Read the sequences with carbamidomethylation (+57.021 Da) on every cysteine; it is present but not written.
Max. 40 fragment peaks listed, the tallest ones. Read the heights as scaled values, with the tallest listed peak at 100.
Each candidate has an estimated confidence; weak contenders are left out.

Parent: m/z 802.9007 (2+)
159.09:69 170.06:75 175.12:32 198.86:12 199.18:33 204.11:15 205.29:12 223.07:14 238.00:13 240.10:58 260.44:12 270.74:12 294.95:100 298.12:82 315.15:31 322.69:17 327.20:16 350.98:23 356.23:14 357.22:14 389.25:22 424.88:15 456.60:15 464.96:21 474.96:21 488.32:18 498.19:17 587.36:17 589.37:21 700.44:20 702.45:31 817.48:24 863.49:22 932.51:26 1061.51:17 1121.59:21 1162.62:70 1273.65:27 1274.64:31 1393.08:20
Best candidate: WQQTEDDLTVTIR
How sure: almost certain
Could also be: none
Molecular formula: C69H109N19O25 | Calculated monoisotopic mass: 1603.7842 Da | Error: +1.6 ppm
Peak identities: 159.09 (immonium W) | 175.12 (y1) | 298.12 (b2-17) | 315.15 (b2) | 389.25 (y3) | 488.32 (y4) | 589.37 (y5) | 702.45 (y6) | 817.48 (y7) | 932.51 (y8)

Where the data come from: The sample was obtained from Homo sapiens. Precursors were fragmented using HCD.